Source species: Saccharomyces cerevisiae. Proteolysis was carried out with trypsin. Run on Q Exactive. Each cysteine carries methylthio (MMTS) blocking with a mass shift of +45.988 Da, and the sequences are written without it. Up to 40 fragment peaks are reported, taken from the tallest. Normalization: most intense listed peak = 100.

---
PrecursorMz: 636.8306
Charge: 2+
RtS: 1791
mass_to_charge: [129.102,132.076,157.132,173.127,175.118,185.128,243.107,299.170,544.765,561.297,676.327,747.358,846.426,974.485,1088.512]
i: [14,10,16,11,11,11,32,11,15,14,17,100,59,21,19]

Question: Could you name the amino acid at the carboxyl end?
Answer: Residue: arginine (R).

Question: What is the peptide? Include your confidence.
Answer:
- LANQVADEKER, 99%

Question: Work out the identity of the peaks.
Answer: 157.132 is a2, 175.118 is y1, 185.128 is b2, 243.107 is int. NQ, 299.170 is b3, 544.765 is y9^2, 561.297 is y4, 676.327 is y5, 747.358 is y6, 846.426 is y7, 974.485 is y8

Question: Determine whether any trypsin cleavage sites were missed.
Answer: 1 skipped, after K9.

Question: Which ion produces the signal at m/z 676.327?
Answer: m/z 676.327 is y5: the last 5 residues (DEKER), charge 1+.

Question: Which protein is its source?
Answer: Elongation factor 1-gamma 2 (TEF4, P36008), residues 69 to 79.

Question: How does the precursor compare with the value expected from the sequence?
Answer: m/z calculated: 636.8308. Resulting error: -0.3 ppm.